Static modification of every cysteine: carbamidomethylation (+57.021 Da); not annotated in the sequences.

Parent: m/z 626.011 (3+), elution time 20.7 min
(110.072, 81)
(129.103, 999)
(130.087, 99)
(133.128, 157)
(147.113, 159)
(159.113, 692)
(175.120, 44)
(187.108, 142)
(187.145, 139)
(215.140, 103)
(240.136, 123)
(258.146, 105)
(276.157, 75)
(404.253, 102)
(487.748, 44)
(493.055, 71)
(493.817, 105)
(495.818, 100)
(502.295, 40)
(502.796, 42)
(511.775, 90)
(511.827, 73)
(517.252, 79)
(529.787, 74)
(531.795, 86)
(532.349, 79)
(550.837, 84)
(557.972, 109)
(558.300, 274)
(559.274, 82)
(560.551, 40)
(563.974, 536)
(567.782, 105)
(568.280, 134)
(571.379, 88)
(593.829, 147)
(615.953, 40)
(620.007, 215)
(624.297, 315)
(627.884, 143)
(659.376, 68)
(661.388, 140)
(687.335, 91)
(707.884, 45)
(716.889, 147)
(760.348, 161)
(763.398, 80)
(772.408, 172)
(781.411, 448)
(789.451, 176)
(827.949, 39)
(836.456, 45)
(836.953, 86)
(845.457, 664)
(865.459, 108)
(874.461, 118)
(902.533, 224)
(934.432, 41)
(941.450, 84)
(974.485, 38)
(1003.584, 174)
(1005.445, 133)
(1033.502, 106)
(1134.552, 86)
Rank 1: SVKEDSNLTLQEKKEK
Conf.: confident
Alternative assignments: nothing close
PTMs: none
Explained intensity: 64%
Bond coverage: 13 of 15
Species: Homo sapiens
Residues the ladder does not order: S1-V2, S6-N7
Interpreted peaks: {"y1": 147.113, "y2": 276.157, "y3": 404.253, "y4": 532.349, "y5": 661.388, "y6": 789.451, "y7": 902.533, "y8": 1003.584, "y8 2+": 502.295, "y11 2+": 659.376, "y12 2+": 716.889, "y13 2+": 781.411, "y14 2+": 845.457, "y14 3+": 563.974, "b2": 187.108, "b5": 559.274, "b7": 760.348, "b9": 974.485, "b9 2+": 487.748, "b15 2+": 865.459, "y1-H2O": 129.103, "y1-NH3": 130.087, "y2-H2O": 258.146, "y12-H2O 2+": 707.884, "y14-H2O 2+": 836.456, "y14-NH3 2+": 836.953, "a2": 159.113, "parent-H2O 3+": 620.007, "internal LT-CO": 187.145, "internal LT": 215.140, "y8 2+ isotope": 502.796}

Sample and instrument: The specimen is from Homo sapiens. Conditions of this sample: strain: SH-SY5Y; material: cells; genotype: tetracycline-inducible TrkA expression, induced; treatment: NGF, unstimulated control (SILAC mix); method: Q Exactive, triple SILAC labelling; extract: TrkA interactome pull-down; silac time points: 0, 5, 10 min. The peptides result from digestion with trypsin. Note that fragmentation was by HCD.